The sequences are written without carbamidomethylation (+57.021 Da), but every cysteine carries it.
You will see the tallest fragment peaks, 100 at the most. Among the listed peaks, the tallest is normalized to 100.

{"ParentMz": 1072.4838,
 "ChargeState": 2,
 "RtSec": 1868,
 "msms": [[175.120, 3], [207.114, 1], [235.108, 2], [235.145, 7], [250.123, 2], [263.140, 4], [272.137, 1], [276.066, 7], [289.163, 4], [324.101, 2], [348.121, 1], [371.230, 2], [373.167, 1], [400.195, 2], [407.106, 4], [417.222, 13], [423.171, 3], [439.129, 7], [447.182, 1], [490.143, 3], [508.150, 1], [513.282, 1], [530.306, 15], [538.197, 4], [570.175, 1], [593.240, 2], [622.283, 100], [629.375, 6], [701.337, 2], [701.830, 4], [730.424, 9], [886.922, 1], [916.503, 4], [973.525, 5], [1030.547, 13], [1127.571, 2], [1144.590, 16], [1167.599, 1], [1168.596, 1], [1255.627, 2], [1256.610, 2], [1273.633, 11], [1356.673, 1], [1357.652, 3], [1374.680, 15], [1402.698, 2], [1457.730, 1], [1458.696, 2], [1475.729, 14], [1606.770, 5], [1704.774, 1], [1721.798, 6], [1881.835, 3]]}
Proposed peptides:
#1 VYCDMTTENGGWTVIQNR (confidence 0.99)
Monoisotopic mass: 2142.9463 Da
Precursor error: +3.2 ppm
Bonds covered: 16 of 17
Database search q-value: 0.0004
Labelled peaks:
175.12	y1
289.16	y2
417.22	y3
530.31	y4
629.38	y5
730.42	y6
916.50	y7
973.53	y8
1030.55	y9
1144.59	y10
1273.63	y11
1374.68	y12
1475.73	y13
1606.77	y14
1721.80	y15
1881.84	y16
263.14	b2
423.17	b3
538.20	b4
272.14	y2-NH3
400.20	y3-NH3
513.28	y4-NH3
1127.57	y10-NH3
1255.63	y11-H2O
1256.61	y11-NH3
1356.67	y12-H2O
1357.65	y12-NH3
1457.73	y13-H2O
1458.70	y13-NH3
1704.77	y15-NH3
235.15	a2
276.07	internal CD
324.10	internal YC
348.12	internal DMT
407.11	internal CDM
439.13	internal YCD

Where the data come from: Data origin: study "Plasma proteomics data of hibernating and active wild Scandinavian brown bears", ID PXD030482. Sample: Ursus arctos arctos. For digestion, trypsin was used. Data were collected with HCD fragmentation on Q Exactive HF.